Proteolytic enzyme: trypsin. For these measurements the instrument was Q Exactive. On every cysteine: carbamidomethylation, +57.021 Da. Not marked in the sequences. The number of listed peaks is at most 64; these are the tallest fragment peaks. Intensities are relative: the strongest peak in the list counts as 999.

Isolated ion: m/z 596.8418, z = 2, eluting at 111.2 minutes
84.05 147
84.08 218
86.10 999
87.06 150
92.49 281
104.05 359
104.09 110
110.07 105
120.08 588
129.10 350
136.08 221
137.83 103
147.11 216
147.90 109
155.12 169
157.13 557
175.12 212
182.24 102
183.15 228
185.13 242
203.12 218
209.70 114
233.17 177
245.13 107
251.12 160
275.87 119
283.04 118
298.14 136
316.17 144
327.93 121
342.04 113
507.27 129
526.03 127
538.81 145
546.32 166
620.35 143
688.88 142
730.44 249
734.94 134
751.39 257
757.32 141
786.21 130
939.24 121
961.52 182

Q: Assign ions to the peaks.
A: 147.11 -> y1 +K; 546.32 -> y5; 730.44 -> y7 +AL; 185.13 -> b2 +AI; 316.17 -> b3 +M; 129.10 -> y1-18; 157.13 -> a2; 84.08 -> K-17 immonium; 86.10 -> L/I immonium; 87.06 -> N immonium; 104.05 -> M immonium; 120.08 -> F immonium

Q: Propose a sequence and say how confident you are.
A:
1) AIMFALSNVVK: 98%

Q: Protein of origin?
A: Apolipoprotein B-100-like (LOC115574656, A0A671W857), residues 413 to 423 (not unique: other genes encoding it, 1).